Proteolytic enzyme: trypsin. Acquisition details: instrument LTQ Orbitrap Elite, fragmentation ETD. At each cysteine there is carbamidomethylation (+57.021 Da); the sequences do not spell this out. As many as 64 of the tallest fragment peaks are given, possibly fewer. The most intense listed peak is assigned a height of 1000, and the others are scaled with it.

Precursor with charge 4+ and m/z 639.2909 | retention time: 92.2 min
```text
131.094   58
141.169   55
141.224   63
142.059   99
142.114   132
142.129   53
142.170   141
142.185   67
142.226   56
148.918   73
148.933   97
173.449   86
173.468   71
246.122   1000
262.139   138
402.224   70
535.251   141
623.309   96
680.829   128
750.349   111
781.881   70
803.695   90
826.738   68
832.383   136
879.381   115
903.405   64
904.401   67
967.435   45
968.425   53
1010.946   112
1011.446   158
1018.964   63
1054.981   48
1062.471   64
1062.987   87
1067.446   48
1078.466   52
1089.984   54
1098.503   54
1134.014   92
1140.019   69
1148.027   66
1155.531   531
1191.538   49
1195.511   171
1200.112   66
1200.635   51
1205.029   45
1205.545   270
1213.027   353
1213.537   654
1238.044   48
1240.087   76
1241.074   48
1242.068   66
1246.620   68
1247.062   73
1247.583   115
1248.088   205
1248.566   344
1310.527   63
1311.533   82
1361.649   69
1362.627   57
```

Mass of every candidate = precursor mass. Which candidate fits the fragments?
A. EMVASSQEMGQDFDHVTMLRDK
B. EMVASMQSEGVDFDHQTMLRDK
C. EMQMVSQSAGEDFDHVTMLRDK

A.

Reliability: near certain, 99%
Labelled peaks:
131.094,z1
246.122,z2
262.139,y2
402.224,z3
535.251,c5
623.309,z10++
680.829,z11++
750.349,c7
803.695,z21+++
879.381,c8
903.405,z15++
967.435,z16++
1010.946,z17++
1011.446,z17++ iso1
1067.446,c10
1089.984,z19++
1155.531,c20++
1195.511,c11
1205.029,z21++
1213.027,c21++
1213.537,c21++ iso1
1246.620,z10+H
1310.527,c12
1311.533,c12 iso1
1361.649,z11+H